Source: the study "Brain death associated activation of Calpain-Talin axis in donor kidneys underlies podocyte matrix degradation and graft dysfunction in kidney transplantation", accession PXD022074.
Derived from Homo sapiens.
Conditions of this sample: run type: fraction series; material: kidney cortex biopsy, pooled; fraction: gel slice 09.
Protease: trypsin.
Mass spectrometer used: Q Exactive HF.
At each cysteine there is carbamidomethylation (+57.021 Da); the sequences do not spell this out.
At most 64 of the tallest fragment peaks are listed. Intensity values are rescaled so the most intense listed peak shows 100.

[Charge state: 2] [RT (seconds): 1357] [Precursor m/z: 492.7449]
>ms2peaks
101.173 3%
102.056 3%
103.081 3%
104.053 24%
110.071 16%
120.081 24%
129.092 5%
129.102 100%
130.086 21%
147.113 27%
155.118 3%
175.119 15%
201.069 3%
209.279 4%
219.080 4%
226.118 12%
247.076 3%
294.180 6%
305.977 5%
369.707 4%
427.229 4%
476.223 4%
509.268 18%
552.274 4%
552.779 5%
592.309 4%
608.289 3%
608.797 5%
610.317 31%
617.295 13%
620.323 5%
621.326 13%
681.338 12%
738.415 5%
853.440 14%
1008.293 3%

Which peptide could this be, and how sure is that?
1) MDKTGASFK	99%

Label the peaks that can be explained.
y1 at 147.11; y2 at 294.18; y5 at 509.27; y6 at 610.32; y7 at 738.42; y7++ at 369.71; y8 at 853.44; y8++ at 427.23; b2 at 247.08; b4 at 476.22; y1-H2O at 129.10; y1-NH3 at 130.09; y6-H2O at 592.31; a2 at 219.08; immonium M at 104.05; immonium F at 120.08

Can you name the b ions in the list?
b2 and b4.

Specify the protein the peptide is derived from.
Ribosome-releasing factor 2, mitochondrial (GFM2, Q969S9), residues 197 to 205.

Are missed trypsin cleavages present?
Missed cleavages: 1; C-terminal to K3.